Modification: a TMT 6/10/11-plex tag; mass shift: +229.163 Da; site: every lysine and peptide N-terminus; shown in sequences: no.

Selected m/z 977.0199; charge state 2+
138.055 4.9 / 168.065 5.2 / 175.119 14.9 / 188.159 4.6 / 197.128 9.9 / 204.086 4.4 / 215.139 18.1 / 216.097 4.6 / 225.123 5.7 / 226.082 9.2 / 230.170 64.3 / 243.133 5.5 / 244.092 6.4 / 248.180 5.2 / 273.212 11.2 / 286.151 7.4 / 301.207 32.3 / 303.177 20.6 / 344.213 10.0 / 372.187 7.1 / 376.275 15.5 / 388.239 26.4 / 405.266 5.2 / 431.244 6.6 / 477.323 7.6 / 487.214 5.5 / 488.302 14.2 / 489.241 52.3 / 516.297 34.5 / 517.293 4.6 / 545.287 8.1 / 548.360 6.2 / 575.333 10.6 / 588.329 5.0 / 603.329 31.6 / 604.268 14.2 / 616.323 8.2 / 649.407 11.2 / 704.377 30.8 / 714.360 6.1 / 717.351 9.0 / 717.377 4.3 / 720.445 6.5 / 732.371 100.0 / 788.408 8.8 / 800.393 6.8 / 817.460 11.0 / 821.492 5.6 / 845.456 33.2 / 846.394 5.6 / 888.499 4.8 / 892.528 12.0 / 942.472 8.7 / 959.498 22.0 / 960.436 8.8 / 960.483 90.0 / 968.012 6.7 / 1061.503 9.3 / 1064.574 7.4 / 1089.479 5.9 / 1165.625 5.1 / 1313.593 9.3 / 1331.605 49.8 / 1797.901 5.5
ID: NSNATATGDATATATK
Confidence in the match: probable
Modifications: only the fixed ones | Calculated mass: 1952.0216 Da | Error: +1.8 ppm | Share of listed intensity explained: 21% | Bond coverage: 14 of 15 | Source protein: Protein clueless (clu, A1ZAB5) | Organism: Drosophila melanogaster | Neutral mass: 1952.025 Da
Annotated peaks: 376.275 (y(1)), 477.323 (y(2)), 548.360 (y(3)), 649.407 (y(4)), 720.445 (y(5)), 821.492 (y(6)), 892.528 (y(7)), 1064.574 (y(9)), 1165.625 (y(10)), 344.213 (b(1)), 431.244 (b(2)), 545.287 (b(3)), 616.323 (b(4)), 717.377 (b(5)), 788.408 (b(6)), 1061.503 (b(9)), 517.293 (a(3)), 588.329 (a(4)), 968.012 (parent-H2O++), 230.170 (cleaved tag)

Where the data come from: Taxon: Drosophila melanogaster. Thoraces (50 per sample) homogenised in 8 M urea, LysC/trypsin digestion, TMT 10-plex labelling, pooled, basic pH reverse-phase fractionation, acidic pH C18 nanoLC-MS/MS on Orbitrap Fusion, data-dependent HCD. Recorded for this sample: run type: fraction series; strain: w1118; material: thorax (skeletal muscle), male; mixed conditions: age 1 week and 8 weeks; fraction: 7. The digest was prepared with trypsin. Run on Orbitrap Fusion, fragmented with HCD.